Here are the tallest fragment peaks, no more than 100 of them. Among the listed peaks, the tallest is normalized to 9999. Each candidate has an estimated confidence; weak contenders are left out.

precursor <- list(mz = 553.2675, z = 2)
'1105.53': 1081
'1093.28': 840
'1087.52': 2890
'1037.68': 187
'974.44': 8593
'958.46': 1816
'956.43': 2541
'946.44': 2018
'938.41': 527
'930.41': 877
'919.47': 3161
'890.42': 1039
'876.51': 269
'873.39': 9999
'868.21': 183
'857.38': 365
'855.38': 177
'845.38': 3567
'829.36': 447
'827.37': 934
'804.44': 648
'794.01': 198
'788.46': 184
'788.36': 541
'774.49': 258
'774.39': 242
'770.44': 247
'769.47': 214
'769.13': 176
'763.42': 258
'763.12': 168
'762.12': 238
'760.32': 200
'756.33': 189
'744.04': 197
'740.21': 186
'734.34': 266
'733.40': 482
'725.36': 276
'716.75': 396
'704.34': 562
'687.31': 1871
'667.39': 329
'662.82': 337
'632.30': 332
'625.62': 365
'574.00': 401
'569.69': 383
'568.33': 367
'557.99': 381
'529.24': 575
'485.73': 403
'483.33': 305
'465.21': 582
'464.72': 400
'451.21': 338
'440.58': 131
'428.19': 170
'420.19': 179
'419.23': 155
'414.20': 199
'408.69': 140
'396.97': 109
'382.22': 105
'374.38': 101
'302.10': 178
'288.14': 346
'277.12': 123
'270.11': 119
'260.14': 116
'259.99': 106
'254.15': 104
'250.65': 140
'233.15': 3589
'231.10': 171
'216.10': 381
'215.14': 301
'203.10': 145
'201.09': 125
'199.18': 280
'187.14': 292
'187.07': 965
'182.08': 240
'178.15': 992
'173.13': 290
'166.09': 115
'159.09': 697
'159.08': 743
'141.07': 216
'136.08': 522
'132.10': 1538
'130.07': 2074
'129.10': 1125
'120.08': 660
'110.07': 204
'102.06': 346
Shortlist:
* GEDARGTWTL (secure, 99%)
Mods: none
Calculated mass: 1104.5200 Da
Marked peaks: 132.10: y1, 233.15: y2, 419.23: y3, 733.40: y6, 804.44: y7, 919.47: y8, 187.07: b2, 302.10: b3, 529.24: b5, 687.31: b7, 873.39: b8, 974.44: b9, 215.14: y2-H2O, 855.38: b8-H2O, 428.19: b8-H2O++, 956.43: b9-H2O, 159.08: a2, 946.44: a9, 1105.53: prec, 260.14: int TW-CO, 288.14: int TW, 102.06: Imm-E, 159.09: Imm-W

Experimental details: The biological material was derived from Homo sapiens. The sample: strain: ECN90 beta-cell line; material: pancreatic beta cells; treatment: interferon-alpha; fraction: even HPLC fractions pool. There was no protease digestion in this experiment. Acquisition was done on Q Exactive HF.